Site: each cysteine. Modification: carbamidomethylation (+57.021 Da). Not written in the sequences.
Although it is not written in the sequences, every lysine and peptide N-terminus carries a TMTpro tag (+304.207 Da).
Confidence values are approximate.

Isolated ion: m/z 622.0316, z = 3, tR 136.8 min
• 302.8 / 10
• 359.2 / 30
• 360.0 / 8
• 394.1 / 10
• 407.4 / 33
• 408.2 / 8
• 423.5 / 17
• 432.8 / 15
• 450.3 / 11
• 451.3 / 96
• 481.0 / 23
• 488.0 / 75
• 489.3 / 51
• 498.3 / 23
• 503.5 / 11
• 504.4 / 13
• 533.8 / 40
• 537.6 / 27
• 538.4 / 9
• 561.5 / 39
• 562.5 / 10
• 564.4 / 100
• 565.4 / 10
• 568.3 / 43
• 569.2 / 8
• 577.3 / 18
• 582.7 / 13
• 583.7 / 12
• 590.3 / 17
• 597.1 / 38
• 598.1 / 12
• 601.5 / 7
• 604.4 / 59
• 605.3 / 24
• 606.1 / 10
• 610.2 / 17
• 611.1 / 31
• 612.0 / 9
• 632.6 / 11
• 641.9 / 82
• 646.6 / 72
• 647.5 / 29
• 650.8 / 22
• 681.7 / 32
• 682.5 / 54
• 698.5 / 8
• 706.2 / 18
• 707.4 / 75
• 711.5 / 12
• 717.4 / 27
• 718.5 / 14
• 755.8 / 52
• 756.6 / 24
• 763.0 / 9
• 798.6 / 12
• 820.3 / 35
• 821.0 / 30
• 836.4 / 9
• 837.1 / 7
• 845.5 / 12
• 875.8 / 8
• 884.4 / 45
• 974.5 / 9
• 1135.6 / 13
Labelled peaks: 451.3 y1, 564.4 y2, 711.5 y3, 798.6 y4, 632.6 b3, 498.3 b6++, 533.8 b7++, 577.3 b8++, 650.8 b9++, 707.4 b10++, 432.8 b5-H2O++, 489.3 b6-H2O++, 1135.6 b8-H2O, 568.3 b8-H2O++, 641.9 b9-H2O++, 698.5 b10-H2O++, 604.4 a3, 565.4 y2 13C
Ranked matches: {"NVNYSLASFLK": "very likely, 90%"}
Chemical formula: C74[13C]14H140N16[15N]4O23
Precursor mass error: -1.2 ppm
Share of listed intensity explained: 40%
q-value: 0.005
Protein match: Dedicator of cytokinesis protein 11 (DOCK11, Q5JSL3)
Position in protein: 1022-1032
Organism: Homo sapiens
Residues the ladder does not order: N1-N3, Y4-L6

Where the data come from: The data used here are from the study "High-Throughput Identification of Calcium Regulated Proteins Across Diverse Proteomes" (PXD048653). The sample analysed here came from Homo sapiens. Sample conditions: strain: HEK293T; material: cell lysate, soluble fraction after heating; treatment: thermal gradient 42-62 °C (PISA); fraction: 3. Digestion protease: trypsin. Peptides were fragmented with CID and the spectra were recorded on Orbitrap Eclipse. The fragment scans are low resolution (about ±0.5 m/z).